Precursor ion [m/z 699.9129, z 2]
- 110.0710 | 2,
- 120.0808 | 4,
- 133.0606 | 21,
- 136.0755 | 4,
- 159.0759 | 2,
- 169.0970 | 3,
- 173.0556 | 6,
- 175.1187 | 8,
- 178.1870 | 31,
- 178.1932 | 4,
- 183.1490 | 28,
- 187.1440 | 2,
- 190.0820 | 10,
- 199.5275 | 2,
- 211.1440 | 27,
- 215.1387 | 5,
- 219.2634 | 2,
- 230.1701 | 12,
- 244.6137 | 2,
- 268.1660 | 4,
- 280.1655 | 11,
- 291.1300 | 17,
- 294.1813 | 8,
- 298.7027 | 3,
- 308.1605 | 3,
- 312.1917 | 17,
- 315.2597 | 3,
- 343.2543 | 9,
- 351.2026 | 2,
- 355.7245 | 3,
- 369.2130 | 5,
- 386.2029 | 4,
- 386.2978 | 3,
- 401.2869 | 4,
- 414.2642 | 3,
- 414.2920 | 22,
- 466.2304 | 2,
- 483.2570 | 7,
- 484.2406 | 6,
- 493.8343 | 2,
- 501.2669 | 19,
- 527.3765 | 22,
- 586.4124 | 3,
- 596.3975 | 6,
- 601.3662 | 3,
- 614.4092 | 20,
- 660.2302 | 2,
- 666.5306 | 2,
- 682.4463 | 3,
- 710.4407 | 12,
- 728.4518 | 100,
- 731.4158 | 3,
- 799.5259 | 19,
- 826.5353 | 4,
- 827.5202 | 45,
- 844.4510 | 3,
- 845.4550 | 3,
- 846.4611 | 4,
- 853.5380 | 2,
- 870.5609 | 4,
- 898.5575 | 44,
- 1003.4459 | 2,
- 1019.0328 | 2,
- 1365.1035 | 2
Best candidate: (tmt)-LALSNVAPLTGN
Probability: 0.99
Not ruled out: none close
Modified residues: a TMT 6/10/11-plex tag on the N-terminus
Molecular formula: C59[13C]4H108N15[15N]O19
Precursor mass error: +2.2 ppm
Explained intensity: 80%
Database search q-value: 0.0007
Protein: Laminin subunit alpha-5 (LAMA5, O15230)
Residues: 3135-3146
Organism: Homo sapiens
Specificity: one end was not made by the enzyme
Residues whose order the peaks leave open: P8-L9
Explained peaks: 133.0606 [y1 +N], 190.0820 [y2 +G], 291.1300 [y3 +T], 501.2669 [y5 +PL], 343.2543 [b1 +(tmt)-L], 414.2920 [b2 +A], 527.3765 [b3 +L], 614.4092 [b4 +S], 728.4518 [b5 +N], 827.5202 [b6 +V], 898.5575 [b7 +A], 173.0556 [y2-NH3], 386.2029 [y4-H2O], 483.2570 [y5-H2O], 484.2406 [y5-NH3], 596.3975 [b4-H2O], 710.4407 [b5-H2O], 315.2597 [a1], 386.2978 [a2], 586.4124 [a4], 799.5259 [a6], 870.5609 [a7], 159.0759 [internal-TG], 169.0970 [internal-AP], 183.1490 [internal-PL-CO], 187.1440 [internal-LT-CO], 211.1440 [internal-PL], 215.1387 [internal-LT], 268.1660 [internal-VAP], 294.1813 [internal-PLT-H2O], 312.1917 [internal-PLT], 369.2130 [internal-PLTG], 230.1701 [whole tag]

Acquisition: Source organism: Homo sapiens. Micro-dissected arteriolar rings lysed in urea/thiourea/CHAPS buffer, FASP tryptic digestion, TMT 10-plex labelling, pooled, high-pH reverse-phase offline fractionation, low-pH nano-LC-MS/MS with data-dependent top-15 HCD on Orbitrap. The protease here was trypsin. The fragmentation method was HCD, and the measurements were made on Q Exactive.